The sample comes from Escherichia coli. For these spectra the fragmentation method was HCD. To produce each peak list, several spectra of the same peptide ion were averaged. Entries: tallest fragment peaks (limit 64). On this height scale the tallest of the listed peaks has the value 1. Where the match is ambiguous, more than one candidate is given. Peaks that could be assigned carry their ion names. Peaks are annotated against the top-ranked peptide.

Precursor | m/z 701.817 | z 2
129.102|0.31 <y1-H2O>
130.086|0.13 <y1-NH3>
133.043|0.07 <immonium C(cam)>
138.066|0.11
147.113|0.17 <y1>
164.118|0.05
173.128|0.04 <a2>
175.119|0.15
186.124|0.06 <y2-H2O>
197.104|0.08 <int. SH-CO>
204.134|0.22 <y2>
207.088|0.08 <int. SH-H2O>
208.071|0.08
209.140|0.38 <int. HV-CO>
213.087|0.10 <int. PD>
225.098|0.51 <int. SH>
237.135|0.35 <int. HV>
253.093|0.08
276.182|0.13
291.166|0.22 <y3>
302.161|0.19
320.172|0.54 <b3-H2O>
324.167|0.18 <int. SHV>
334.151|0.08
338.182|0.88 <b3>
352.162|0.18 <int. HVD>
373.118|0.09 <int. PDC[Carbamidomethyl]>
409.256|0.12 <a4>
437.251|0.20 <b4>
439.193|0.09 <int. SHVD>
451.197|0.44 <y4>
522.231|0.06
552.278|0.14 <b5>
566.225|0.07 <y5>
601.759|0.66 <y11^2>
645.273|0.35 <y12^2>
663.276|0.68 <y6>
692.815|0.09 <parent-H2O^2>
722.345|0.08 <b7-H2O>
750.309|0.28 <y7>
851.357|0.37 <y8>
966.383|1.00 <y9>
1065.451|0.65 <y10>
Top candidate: ISHVDTSPDC[Carbamidomethyl]SGK
How sure: high
Competing matches: n/a
Elemental formula: C56H91N17O23S
Theoretical neutral mass: 1401.6194 Da
Intensity explained: 91%
Bonds covered: 12 of 12
Protein: Peptidase T (pepT, P29745)
Position in protein: 76-88
Taxon: Escherichia coli
Stretches of unproven order: none